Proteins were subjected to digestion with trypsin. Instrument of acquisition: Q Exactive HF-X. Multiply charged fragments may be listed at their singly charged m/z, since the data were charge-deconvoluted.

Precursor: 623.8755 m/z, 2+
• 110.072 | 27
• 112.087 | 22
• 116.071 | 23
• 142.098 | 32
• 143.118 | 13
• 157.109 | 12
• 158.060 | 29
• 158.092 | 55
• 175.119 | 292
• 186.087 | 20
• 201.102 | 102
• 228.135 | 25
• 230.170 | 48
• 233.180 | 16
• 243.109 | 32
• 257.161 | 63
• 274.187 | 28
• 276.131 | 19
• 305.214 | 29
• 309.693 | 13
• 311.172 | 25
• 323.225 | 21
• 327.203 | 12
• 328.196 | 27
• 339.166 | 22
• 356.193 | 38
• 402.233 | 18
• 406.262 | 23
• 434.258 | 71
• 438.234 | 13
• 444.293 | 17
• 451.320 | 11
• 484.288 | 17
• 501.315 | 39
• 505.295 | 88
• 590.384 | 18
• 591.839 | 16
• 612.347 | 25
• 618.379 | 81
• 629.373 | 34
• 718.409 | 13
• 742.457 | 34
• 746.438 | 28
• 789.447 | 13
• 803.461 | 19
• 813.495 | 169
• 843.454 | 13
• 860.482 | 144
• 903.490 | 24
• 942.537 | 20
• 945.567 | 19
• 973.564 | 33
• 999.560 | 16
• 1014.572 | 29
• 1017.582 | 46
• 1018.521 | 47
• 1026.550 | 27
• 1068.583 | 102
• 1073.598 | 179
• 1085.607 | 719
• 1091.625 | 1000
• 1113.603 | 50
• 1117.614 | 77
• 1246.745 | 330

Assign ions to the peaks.
175.12 -> y1 +R; 274.19 -> y2 +V; 444.29 -> y4 +GI; 501.32 -> y5 +G; 629.37 -> y6 +Q; 742.46 -> y7 +I; 813.50 -> y8 +A; 434.26 -> b1 +(+304.21)-E; 505.30 -> b2 +A; 618.38 -> b3 +I; 746.44 -> b4 +Q; 803.46 -> b5 +G; 860.48 -> b6 +G; 973.56 -> b7 +I; 157.11 -> y1-18; 158.09 -> y1-17; 257.16 -> y2-17; 484.29 -> y5-17; 612.35 -> y6-17; 843.45 -> b6-17; 406.26 -> a1; 590.38 -> a3; 945.57 -> a7; 1246.75 -> p; 228.14 -> internal GGI; 243.11 -> internal QGG; 327.20 -> internal GGIV; 356.19 -> internal IQGG; 112.09 -> R-17 immonium; 305.21 -> whole tag

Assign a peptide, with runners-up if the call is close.
(+304.21)-EAIQGGIVR - 99%